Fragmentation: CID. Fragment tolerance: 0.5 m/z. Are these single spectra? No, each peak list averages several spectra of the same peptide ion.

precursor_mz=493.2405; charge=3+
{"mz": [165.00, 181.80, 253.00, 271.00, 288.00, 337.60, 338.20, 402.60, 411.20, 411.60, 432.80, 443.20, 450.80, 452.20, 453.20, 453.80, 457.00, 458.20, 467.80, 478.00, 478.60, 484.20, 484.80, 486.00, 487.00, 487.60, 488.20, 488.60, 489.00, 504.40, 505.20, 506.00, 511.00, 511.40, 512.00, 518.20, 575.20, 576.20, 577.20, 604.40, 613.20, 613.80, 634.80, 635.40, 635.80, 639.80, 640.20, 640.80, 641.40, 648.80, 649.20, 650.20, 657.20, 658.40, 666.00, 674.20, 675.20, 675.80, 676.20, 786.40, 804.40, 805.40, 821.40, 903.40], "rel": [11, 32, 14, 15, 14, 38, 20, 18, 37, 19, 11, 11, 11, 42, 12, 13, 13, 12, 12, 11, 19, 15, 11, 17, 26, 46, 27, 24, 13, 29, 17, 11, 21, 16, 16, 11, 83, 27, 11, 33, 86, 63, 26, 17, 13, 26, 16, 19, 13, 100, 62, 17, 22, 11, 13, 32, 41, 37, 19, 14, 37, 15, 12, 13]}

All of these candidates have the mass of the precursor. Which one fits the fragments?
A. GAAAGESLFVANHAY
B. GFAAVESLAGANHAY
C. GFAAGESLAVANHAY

(A)
Totals of matched b and y ions: 21 for A, 9 for B and 11 for C.

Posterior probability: 99%
Labelled peaks: b14++ (648.80); b13++ (613.20); y5+ (575.20); b10++ (452.20); y13++ (675.20); y6++ (337.60); b9+ (804.40); y7++ (411.20); y11++ (604.40); y1+ (181.80); y6+ (674.20); y5+ isotope (576.20); y12++ or b14-H2O++ (639.80); b8+ (657.20); y9++ (511.40); b9+ isotope (805.40); b4+ (271.00); y2+ (253.00); b10+ (903.40); b6+ (457.00); y7+ (821.40); y8++ (467.80)